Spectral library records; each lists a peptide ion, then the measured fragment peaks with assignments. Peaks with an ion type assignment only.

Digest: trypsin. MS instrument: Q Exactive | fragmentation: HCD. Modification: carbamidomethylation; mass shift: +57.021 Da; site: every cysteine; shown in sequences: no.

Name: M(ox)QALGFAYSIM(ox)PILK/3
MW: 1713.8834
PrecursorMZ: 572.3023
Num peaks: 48
120.0809 52 imm. F
129.1022 17 y1-H2O
130.0862 8 y1-NH3
136.0756 100 imm. Y
143.1178 4 internal-LG-CO
147.1127 15 y1
157.1335 6 internal-AL-CO
171.1126 4 internal-LG
173.1283 37 internal-SI-CO
183.1490 9 internal-PI-CO
185.1283 7 internal-AL
187.1439 6 y3^2
199.1803 15 internal-IL-CO
201.1231 19 internal-SI
207.1126 6 internal-AY-CO
211.1439 8 internal-PI
223.1074 4 internal-YS-CO
227.1752 8 internal-IL
233.0919 3 internal-YS-H2O
235.1075 4 internal-AY
242.1495 4 internal-ALG
242.1864 3 y2-H2O
251.1023 4 internal-YS
260.1966 14 y2
261.1264 3 internal-IM(ox)
276.1010 13 b2
276.1343 3 internal-GFA
283.1415 3 b3-CH4SO
324.2279 4 internal-PIL
347.1380 16 b3
348.1591 5 internal-SIM(ox)
358.1789 4 internal-IM(ox)P
460.2234 4 b4
470.3333 32 y4
517.2441 9 b5
553.3704 8 y5-CH4SO
617.3682 15 y5
636.3144 5 a6
647.2867 4 b6-NH3
664.3125 10 b6
666.4534 5 y6-CH4SO
671.3459 5 b7-CH4SO
730.4522 10 y6
735.3486 12 b7
753.4857 15 y7-CH4SO
817.4849 21 y7
916.5475 6 y8-CH4SO
980.5477 6 y8
ID confidence: high, 99%

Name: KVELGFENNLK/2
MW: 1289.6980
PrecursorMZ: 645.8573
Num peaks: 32
101.1077 9 a1
102.0553 4 imm. E
120.0809 10 imm. F
129.1023 100 y1-H2O
130.0863 13 y1-NH3
147.1127 20 y1
200.1758 4 a2
210.1600 4 b2-H2O
211.1440 5 b2-NH3
228.1705 7 b2
260.1967 6 y2
339.2026 4 b3-H2O
340.1864 3 b3-NH3
357.2130 6 b3
374.2397 4 y3
442.3020 3 a4
470.2982 3 b4
471.2561 2 y4-NH3
488.2826 6 y4
617.3247 4 y5
637.3438 3 p-NH3^2
764.3920 3 y6
803.4310 2 b7
821.4147 16 y7
899.4579 1 b8-H2O
917.4763 3 b8
934.4990 11 y8
1014.4897 1 b9-NH3
1031.5144 4 b9
1045.5297 4 y9-H2O
1063.5419 18 y9
1162.6112 8 y10
ID confidence: high, 99%

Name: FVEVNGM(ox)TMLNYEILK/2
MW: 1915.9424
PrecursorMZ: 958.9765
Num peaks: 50
136.0755 16 imm. Y
147.1125 17 y1
201.1230 17 internal-VE-CO
211.1074 7 internal-VE-H2O
214.1181 4 internal-VN
215.1387 5 internal-EI-CO
219.1488 100 a2
228.1339 4 internal-LN
229.1178 17 internal-VE
242.1861 3 y2-H2O
243.1336 5 internal-EI
247.1436 78 b2
260.1964 18 y2
278.1125 7 internal-NY
293.1123 5 internal-YE
319.1064 5 internal-NGM(ox)
325.1501 7 internal-EVN-H2O
328.1854 3 internal-VEV
343.1606 4 internal-EVN
348.1902 4 a3
358.1750 3 b3-H2O
373.2802 12 y3
376.1858 64 b3
406.1947 3 internal-YEI
407.1551 8 internal-NYE
447.2580 5 a4
475.2534 6 b4
502.3225 13 y4
520.2400 8 internal-LNYE
629.2928 3 b6-NH3
665.3860 14 y5
762.4036 3 y6-NH3
779.4304 20 y6
892.5134 21 y7
1023.5527 15 y8
1106.5919 2 y9-H2O
1124.6006 22 y9
1207.6395 4 y10-CH4SO
1264.6625 15 y11-CH4SO
1271.6393 5 y10
1311.6259 3 y11-NH3
1328.6578 13 y11
1378.7017 18 y12-CH4SO
1425.6754 5 y12-NH3
1442.6982 17 y12
1477.7727 5 y13-CH4SO
1541.7728 4 y13
1606.8130 4 y14-CH4SO
1670.8044 3 y14
1671.8174 3 y14 iso1
ID confidence: high, 99%

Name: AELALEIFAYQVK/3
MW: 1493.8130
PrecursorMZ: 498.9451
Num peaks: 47
120.0807 100 imm. F
129.1021 9 y1-H2O
130.0861 6 y1-NH3
136.0755 21 imm. Y
147.1125 8 y1
157.1332 8 internal-LA-CO
173.0918 15 a2
185.1281 14 internal-LA
191.1175 7 internal-FA-CO
200.1391 2 internal-QV-CO
201.0866 19 b2
207.1122 6 internal-AY-CO
215.1386 6 internal-EL-CO
219.1123 6 internal-FA
228.1338 2 internal-QV
228.1700 2 y2-H2O
233.1643 3 internal-IF-CO
235.1072 4 internal-AY
243.1333 11 internal-EL
246.1807 11 y2
261.1586 1 internal-IF
286.1756 1 a3
292.1285 15 internal-YQ
296.1597 3 b3-H2O
298.2115 3 internal-LAL
314.1702 23 b3
332.1963 1 internal-IFA
356.2303 5 y3-H2O
357.2122 10 y3-NH3
363.1653 10 internal-AYQ
367.1963 1 b4-H2O
374.2388 7 y3
378.2064 2 y6^2
382.1752 3 internal-FAY
385.2072 13 b4
391.1972 3 internal-YQV
427.2539 6 internal-ELAL
462.2346 2 internal-AYQV
510.2345 4 internal-FAYQ
537.3022 20 y4
599.3397 2 a6
608.3391 27 y5
627.3338 8 b6
740.4164 1 b7
755.4066 20 y6
868.4910 4 y7
997.5319 2 y8
ID confidence: high, 99%

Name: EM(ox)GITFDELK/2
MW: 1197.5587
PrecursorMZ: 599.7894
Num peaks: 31
84.0448 9 imm. E-H2O
84.0813 19 imm. K-NH3
86.0969 100 imm. L/I
88.0398 2 imm. D
102.0553 10 a1
120.0809 33 imm. F
129.1023 28 y1-H2O
130.0863 12 y1-NH3
147.1127 23 y1
213.0869 10 b2-CH4SO
242.1866 2 y2-H2O
254.1496 6 internal-GIT-H2O
259.0745 24 b2-H2O
260.1967 14 y2
272.1599 3 internal-GIT
277.0850 5 b2
316.0959 24 b3-H2O
318.1481 3 internal-M(ox)GI
334.1072 2 b3
358.1605 2 internal-DEL
364.1498 6 internal-TFD
371.2285 5 y3-H2O
389.2386 6 y3
392.1454 3 internal-FDE
493.1925 6 internal-TFDE
504.2660 7 y4
530.2267 2 b5-H2O
651.3344 11 y5
752.3818 33 y6
865.4704 2 y7
922.4878 19 y8
ID confidence: high, 99%